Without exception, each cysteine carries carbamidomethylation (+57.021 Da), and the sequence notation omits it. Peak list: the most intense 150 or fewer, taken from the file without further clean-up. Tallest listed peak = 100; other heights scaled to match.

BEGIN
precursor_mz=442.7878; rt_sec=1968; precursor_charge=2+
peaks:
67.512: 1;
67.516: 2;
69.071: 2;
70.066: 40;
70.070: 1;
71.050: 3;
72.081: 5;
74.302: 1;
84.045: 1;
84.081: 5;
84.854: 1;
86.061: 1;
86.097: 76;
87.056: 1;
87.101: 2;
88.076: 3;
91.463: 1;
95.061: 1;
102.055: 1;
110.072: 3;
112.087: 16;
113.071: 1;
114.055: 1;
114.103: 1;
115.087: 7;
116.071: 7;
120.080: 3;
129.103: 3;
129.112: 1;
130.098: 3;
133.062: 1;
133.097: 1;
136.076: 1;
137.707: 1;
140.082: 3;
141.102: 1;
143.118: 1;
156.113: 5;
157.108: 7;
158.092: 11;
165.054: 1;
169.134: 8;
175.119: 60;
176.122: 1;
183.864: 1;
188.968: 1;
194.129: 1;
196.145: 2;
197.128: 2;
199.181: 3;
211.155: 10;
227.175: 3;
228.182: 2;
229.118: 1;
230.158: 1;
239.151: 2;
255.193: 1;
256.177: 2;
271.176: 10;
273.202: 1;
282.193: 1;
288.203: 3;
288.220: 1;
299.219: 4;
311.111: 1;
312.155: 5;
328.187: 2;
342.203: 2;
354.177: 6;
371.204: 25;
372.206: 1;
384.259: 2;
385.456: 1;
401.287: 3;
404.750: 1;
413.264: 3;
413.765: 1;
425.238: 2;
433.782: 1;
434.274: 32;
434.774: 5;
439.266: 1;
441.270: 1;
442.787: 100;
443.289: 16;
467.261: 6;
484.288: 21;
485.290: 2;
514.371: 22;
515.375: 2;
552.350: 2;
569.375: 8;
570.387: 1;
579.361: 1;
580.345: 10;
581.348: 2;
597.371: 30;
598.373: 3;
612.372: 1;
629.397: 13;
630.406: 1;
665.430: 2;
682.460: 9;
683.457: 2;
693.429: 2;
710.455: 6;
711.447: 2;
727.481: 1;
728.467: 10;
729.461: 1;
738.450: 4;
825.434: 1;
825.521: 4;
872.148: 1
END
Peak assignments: {"175.119": "y1", "288.203": "y2", "401.287": "y3", "514.371": "y4", "629.397": "y5", "728.467": "y6", "256.177": "b2", "371.204": "b3", "484.288": "b4", "597.371": "b5", "710.455": "b6", "157.108": "y1-H2O", "158.092": "y1-NH3", "271.176": "y2-NH3", "384.259": "y3-NH3", "612.372": "y5-NH3", "239.151": "b2-NH3", "354.177": "b3-NH3", "467.261": "b4-NH3", "579.361": "b5-H2O", "580.345": "b5-NH3", "693.429": "b6-NH3", "129.112": "a1", "228.182": "a2", "569.375": "a5", "682.460": "a6", "433.782": "p-H2O++", "434.274": "p-NH3++", "442.787": "p++", "199.181": "int. II-CO", "227.175": "int. II", "229.118": "int. DI", "328.187": "int. VDI", "342.203": "int. DII", "441.270": "int. VDII", "72.081": "Imm-V", "86.097": "Imm-L/I", "112.087": "Imm-R-NH3", "87.101": "Imm-L/I M+1", "176.122": "y1 M+1", "372.206": "b3 M+1", "434.774": "p-NH3++ M+1", "443.289": "p++ M+1", "485.290": "b4 M+1", "515.375": "y4 M+1", "581.348": "b5-NH3 M+1", "598.373": "b5 M+1", "630.406": "y5 M+1", "683.457": "a6 M+1"}
Top hit: RVDIILR
Match probability: 60%
Alternatives: RVIDILR [5%]; RVLDIIR [5%]
Precursor neutral mass: 883.561 Da

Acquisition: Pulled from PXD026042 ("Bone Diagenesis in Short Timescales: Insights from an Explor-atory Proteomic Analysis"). The sample was obtained from Rattus rattus. Recorded for this sample: material: limb bone; extract: acid-insoluble guanidine hydrochloride extract. Protease used: trypsin. The experiment used Q Exactive HF as its mass spectrometer.